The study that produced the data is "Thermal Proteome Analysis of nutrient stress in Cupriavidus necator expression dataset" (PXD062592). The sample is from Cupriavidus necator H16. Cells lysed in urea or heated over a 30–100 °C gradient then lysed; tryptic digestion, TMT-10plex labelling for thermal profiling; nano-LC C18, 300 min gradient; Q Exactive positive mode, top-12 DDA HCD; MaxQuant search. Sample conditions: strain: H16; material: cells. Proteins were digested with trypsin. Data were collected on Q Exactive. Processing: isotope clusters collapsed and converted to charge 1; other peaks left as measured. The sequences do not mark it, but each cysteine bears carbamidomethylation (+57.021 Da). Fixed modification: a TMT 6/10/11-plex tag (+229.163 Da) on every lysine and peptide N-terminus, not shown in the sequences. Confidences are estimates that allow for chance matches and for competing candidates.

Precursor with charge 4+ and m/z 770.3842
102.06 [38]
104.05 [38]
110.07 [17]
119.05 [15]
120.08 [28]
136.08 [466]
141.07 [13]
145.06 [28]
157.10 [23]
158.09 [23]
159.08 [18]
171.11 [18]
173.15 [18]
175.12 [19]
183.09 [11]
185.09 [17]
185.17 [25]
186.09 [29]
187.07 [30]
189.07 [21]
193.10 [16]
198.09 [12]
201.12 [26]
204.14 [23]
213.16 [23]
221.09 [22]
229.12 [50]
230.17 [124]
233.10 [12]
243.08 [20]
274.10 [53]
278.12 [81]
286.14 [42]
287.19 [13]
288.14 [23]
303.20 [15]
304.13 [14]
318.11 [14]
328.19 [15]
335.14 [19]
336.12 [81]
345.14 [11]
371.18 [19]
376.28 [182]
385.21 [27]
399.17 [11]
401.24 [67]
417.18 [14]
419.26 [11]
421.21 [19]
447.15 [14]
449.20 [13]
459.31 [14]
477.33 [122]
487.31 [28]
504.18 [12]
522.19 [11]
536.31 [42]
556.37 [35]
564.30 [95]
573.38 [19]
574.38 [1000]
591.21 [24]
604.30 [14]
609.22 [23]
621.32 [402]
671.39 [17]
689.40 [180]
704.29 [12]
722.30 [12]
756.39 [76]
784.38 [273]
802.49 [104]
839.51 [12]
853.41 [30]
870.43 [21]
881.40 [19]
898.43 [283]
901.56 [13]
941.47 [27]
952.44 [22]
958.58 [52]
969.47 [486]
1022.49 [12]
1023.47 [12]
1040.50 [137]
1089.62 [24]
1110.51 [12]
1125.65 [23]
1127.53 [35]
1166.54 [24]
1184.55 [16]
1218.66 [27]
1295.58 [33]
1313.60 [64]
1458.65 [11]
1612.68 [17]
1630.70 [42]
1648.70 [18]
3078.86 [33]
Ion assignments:
376.28	y1 +K
477.33	y2 +T
574.38	y3 +P
689.40	y4 +D
802.49	y5 +L
901.56	y6 +V
958.58	y7 +G
1089.62	y8 +M
1218.66	y9 +E
287.19	b1 +G
401.24	b2 +N
564.30	b3 +Y
621.32	b4 +G
784.38	b5 +Y
898.43	b6 +N
969.47	b7 +A
1040.50	b8 +A
1127.53	b9 +S
1184.55	b10 +G
1313.60	b11 +E
1648.70	b14 +YGD
459.31	y2-H2O
556.37	y3-H2O
671.39	y4-H2O
604.30	b4-NH3
881.40	b6-NH3
952.44	b7-NH3
1022.49	b8-H2O
1023.47	b8-NH3
1110.51	b9-NH3
1166.54	b10-H2O
1295.58	b11-H2O
1458.65	b12-H2O
1630.70	b14-H2O
536.31	a3
756.39	a5
870.43	a6
941.47	a7
141.07	int. AS-H2O
145.06	int. SG
157.10	int. GV
158.09	int. NA-CO
159.08	int. AS
185.17	int. LV-CO
186.09	int. NA
187.07	int. GE
189.07	int. MG
193.10	int. YG-CO
201.12	int. DL-CO
213.16	int. LV
221.09	int. YG
229.12	int. DL
274.10	int. SGE
278.12	int. NY
286.14	int. GDL
288.14	int. MGV
318.11	int. EMG
328.19	int. DLV
335.14	int. NYG
336.12	int. YGD
345.14	int. ASGE
385.21	int. GDLV
417.18	int. VEMG
449.20	int. YGDL
102.06	immonium E
104.05	immonium M
136.08	immonium Y
230.17	cleaved tag
Proposed peptide: GNYGYNAASGEYGDLVEMGVLDPTK
Match probability: 0.99
Mods: only the fixed ones
Molecular formula: C130[13C]8H210N30[15N]2O45S
Precursor mass error: +0.6 ppm
Matched intensity: 91%
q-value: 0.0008
Taxon: Cupriavidus necator
Measured neutral mass: 3077.508 Da
Order taken from the database: Y12-D14, L15-V16